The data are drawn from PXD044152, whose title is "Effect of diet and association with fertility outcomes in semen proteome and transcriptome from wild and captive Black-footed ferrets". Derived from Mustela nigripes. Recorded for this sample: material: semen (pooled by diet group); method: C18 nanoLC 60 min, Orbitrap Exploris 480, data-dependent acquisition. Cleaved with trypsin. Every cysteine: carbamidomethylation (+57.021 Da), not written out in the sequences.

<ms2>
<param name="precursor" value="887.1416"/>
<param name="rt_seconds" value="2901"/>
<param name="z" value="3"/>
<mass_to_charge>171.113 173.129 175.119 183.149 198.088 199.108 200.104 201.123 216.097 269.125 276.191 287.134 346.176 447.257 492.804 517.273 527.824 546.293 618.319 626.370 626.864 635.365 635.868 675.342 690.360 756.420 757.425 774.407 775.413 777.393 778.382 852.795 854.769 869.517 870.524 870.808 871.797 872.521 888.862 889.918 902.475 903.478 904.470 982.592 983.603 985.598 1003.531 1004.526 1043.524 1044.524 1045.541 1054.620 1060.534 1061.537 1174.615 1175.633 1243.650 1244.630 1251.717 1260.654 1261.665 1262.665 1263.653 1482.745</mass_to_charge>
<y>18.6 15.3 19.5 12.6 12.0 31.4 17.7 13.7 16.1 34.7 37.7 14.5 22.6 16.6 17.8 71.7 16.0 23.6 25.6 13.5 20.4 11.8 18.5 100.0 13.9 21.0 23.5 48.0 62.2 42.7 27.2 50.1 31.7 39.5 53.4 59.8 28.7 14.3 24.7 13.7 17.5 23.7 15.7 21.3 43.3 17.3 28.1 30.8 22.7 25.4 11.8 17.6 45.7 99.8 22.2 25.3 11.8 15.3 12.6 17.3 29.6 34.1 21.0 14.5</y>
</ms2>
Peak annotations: 175.119 (y1 +R), 517.273 (y5), 618.319 (y6 +T), 675.342 (y7 +G), 774.407 (y8 +V), 902.475 (y9 +Q), 1003.531 (y10 +T), 1060.534 (y11 +G), 1260.654 (y13 +SI), 199.108 (b2 +TP), 346.176 (b3 +F), 546.293 (b5 +IS), 756.420 (b7 +PL), 869.517 (b8 +L), 982.592 (b9 +I), 1043.524 (y11-NH3), 1243.650 (y13-NH3), 1251.717 (b12-NH3), 171.113 (a2), 269.125 (int(AQS-H2O)), 287.134 (int(AQS)), 1004.526 (y10 13C), 1044.524 (y11-NH3 13C)
ID: TPFISPLLIAQSMSIGTQVGTPTSGR
Posterior probability: 99%
Also possible: none in contention
Calculated mass: 2658.4051 Da
Precursor error: -0.8 ppm
Explained intensity: 40%
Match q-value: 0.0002
Neutral mass: 2658.403 Da
Residues the ladder does not order: T1-P2, I4-S5, P6-L7, A10-M13, S14-I15, P22-G25